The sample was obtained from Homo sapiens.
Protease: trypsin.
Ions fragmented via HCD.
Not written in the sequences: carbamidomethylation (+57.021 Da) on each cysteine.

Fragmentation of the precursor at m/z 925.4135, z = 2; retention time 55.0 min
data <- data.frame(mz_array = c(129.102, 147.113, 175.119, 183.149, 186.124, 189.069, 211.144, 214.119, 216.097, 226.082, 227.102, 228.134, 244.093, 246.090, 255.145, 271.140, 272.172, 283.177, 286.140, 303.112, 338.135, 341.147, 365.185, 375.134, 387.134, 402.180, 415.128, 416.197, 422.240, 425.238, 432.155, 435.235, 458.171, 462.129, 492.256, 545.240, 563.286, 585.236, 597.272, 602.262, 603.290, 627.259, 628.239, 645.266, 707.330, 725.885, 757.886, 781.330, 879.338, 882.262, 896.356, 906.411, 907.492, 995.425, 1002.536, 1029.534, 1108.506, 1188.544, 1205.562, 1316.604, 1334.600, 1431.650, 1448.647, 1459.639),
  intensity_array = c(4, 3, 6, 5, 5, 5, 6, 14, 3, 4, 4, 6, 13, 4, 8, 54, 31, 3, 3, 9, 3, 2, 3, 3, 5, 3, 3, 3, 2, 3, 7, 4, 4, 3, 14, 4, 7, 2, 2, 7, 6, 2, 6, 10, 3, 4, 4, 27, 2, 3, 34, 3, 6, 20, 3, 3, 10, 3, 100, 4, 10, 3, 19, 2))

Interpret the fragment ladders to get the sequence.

Precursor at m/z 925.4135 and 2+, hence neutral mass 1848.812 Da.

Here is the y series, read from the C-terminus and starting from water plus a proton (19.018):
y1 175.119: +156.101 = R
y2 272.172: +97.053 = P
y3 435.235: +163.063 = Y
y4 492.256: +57.021 = G
y6 781.330: +289.074 = a mass that would fit C(+57.02) + E
y7 896.356: +115.026 = D
y8 995.425: +99.069 = V
y9 1108.506: +113.081 = L/I
y10 1205.562: +97.056 = P
y11 1334.600: +129.038 = E
y12 1448.647: +114.047 = N
The whole peptide (MH+) lies 401.17 above the last y ion, matching an unresolved gap

b ladder as read from the N-terminus, with a proton (1.007) as the base:
b2 214.119: +213.112 = a mass that would fit G + R, or N + V
b3 271.140: +57.021 = G
b4 402.180: +131.040 = M
b6 645.266: +243.086 = a mass that would fit D + Q, or E + N, or G + W

Partial sequence: (213.112 Da)GMNEPLVD(289.074 Da)GYPR. L is written for L/I.

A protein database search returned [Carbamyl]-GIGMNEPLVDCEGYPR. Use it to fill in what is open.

The gap of 213.112 is [Carbamyl]-GI, calculated 213.111.
The gap of 289.074 is C[Carbamidomethyl]E, calculated 289.073.
Total: 1848.813 Da calculated, 1848.812 Da from the precursor.

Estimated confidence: almost certain
Assigned peaks:
y(1): 175.119
y(2): 272.172
y(3): 435.235
y(4): 492.256
y(6): 781.330
y(7): 896.356
y(8): 995.425
y(9): 1108.506
y(10): 1205.562
y(10) 2+: 603.290
y(11): 1334.600
y(12): 1448.647
b(2): 214.119
b(3): 271.140
b(4): 402.180
b(6): 645.266
y(2)-NH3: 255.145
y(7)-NH3: 879.338
y(10)-NH3: 1188.544
y(11)-H2O: 1316.604
b(6)-H2O: 627.259
b(6)-NH3: 628.239
a(2): 186.124
int PL-CO: 183.149
int GM: 189.069
int PL: 211.144
int NE-CO: 216.097
int NE-H2O: 226.082
int EP: 227.102
int NE: 244.093
int MN: 246.090
int GMN: 303.112
int NEP: 341.147
int MNE: 375.134
int IGMN: 416.197
int PLVD: 425.238
int GMNE: 432.155
int DCEG: 462.129